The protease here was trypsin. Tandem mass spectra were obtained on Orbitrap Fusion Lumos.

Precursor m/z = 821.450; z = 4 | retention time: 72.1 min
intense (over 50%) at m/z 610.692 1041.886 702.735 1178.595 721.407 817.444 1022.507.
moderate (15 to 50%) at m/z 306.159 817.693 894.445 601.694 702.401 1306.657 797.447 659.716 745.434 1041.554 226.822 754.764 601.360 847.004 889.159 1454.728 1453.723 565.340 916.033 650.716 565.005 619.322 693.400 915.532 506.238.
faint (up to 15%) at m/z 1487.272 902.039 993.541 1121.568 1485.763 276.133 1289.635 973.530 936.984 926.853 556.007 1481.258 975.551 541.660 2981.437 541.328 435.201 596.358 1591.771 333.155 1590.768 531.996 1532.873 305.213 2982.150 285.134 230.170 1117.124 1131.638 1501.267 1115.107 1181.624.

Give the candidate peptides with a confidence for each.
* (+304.21)-GREQFGK(+304.21)PIAHFQGVQFQLAEMR (almost certain, 99%)

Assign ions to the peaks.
{"276.133": "QF internal", "285.134": "HF internal", "305.213": "whole tag", "306.159": "y2", "333.155": "QFG internal", "435.201": "y3", "506.238": "y4", "541.328": "b9 3+", "541.660": "b9 3+ iso1", "565.005": "b10 3+", "565.340": "b10 3+ iso1", "610.692": "b11 3+", "619.322": "y5", "659.716": "b12 3+", "702.401": "b13 3+", "702.735": "b13 3+ iso1", "721.407": "b14 3+", "847.004": "b10 2+", "894.445": "y7", "915.532": "b11 2+", "916.033": "b11 2+ iso1", "1022.507": "y8", "1121.568": "y9", "1178.595": "y10", "1289.635": "y11-NH3", "1306.657": "y11", "1453.723": "y12", "1454.728": "y12 iso1", "1590.768": "y13", "1591.771": "y13 iso1"}

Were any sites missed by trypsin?
1; cleavage was missed after R2.

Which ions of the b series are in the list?
b9, b10, b11, b12, b13 and b14.

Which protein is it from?
Short/branched chain specific acyl-CoA dehydrogenase, mitochondrial (Bd1973, Q6MLN4), residues 275 to 297.

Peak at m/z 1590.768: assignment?
The identity of the m/z 1590.768 peak is y13: the last 13 residues (HFQGVQFQLAEMR), charge 1+.